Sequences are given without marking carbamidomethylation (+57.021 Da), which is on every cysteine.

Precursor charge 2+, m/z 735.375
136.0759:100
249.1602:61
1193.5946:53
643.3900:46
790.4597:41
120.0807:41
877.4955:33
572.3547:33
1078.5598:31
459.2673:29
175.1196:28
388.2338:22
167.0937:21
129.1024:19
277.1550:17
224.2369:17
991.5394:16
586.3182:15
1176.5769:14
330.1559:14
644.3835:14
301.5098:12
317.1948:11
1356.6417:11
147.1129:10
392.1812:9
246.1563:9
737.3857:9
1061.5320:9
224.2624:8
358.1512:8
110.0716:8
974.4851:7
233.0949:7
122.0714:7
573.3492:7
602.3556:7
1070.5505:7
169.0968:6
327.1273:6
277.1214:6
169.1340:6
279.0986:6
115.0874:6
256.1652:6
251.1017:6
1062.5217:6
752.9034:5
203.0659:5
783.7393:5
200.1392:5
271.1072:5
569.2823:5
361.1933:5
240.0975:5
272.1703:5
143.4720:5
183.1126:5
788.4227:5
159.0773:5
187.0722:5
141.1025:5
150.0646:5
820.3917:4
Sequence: IYDSNSFALAAAAR [0.99]
Modifications: none | Elemental formula: C65H100N18O21 | Explained intensity: 67% | Source protein: Molybdopterin molybdenumtransferase (OGH68_14995, A0ABY6I9M8) | Organism: Streptomyces peucetius | Stretches of unproven order: none
Ions assigned:
- imm F, 120.0807
- imm Y, 136.0759
- y1, 175.1196
- int(DS), 203.0659
- y2, 246.1563
- a2, 249.1602
- int(YD-CO), 251.1017
- int(ALA), 256.1652
- b2, 277.1550
- int(YD), 279.0986
- y3, 317.1948
- y4, 388.2338
- b3, 392.1812
- y5, 459.2673
- y6, 572.3547
- y7, 643.3900
- y8, 790.4597
- y9, 877.4955
- y10, 991.5394
- y11-NH3, 1061.5320
- y11, 1078.5598
- y12-NH3, 1176.5769
- y12, 1193.5946
- y13, 1356.6417

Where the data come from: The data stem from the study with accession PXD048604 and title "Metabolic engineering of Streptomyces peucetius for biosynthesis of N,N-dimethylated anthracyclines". Species sampled: Streptomyces peucetius subsp. caesius. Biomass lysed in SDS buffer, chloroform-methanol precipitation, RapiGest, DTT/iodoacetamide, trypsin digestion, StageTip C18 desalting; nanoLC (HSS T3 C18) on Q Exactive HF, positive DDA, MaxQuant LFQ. The protease here was trypsin. Mass spectrometer: Q Exactive HF. Fragmentation method: HCD.